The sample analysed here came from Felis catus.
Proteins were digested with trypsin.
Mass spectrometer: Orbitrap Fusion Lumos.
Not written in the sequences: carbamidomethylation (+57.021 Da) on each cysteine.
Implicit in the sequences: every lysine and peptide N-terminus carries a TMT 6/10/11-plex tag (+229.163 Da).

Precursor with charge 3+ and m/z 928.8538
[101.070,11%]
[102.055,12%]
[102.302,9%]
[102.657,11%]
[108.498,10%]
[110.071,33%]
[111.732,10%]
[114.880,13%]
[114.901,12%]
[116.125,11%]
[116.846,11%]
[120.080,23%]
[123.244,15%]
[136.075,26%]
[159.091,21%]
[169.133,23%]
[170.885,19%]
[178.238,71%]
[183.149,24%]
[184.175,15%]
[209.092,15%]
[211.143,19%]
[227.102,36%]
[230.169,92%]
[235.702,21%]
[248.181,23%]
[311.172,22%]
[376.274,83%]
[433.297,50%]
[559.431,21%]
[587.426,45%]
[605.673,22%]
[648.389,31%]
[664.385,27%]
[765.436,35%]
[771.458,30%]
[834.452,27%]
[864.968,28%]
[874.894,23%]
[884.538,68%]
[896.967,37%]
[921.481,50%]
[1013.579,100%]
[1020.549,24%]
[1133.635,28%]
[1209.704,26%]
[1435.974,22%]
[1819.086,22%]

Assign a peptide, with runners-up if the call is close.
NVQSLIEPVNQSIIVSGESGAGK 99%

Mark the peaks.
y(1) 376.274
y(2) 433.297
y(5) 648.389
y(7) 834.452
y(8) 921.481
y(9) 1020.549
y(10) 1133.635
b(5) 771.458
b(6) 884.538
b(7) 1013.579
b(9) 1209.704
internal PVN 311.172
immonium Q 101.070
immonium E 102.055
intact tag 230.169

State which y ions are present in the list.
y1, y2, y5, y7, y8, y9 and y10.

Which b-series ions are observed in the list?
b5, b6, b7 and b9.